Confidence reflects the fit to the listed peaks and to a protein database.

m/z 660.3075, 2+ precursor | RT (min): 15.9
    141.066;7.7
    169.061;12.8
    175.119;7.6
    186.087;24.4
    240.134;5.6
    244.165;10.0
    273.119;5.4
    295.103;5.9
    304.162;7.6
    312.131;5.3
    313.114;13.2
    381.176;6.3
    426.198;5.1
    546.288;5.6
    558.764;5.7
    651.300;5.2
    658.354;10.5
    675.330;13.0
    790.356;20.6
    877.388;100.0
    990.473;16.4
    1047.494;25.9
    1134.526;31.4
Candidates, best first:
1) ANSGLSDEEIER - 99%
Mods: none | Error: +0.3 ppm | Backbone bonds with an ion: 9 of 11 | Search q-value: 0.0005
Assigned peaks:
169.061: b2-NH3
175.119: y1
186.087: b2
273.119: b3
304.162: y2
312.131: b4-H2O
313.114: b4-NH3
426.198: b5-NH3
546.288: y4
558.764: y10-H2O++
651.300: prec-H2O++
675.330: y5
790.356: y6
877.388: y7
990.473: y8
1047.494: y9
1134.526: y10

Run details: Sample details: material: biological traces on historical clothing; extract: SDS-PAGE single band, trypsin digest. Cleavage enzyme: trypsin. MS instrument: Orbitrap Astral.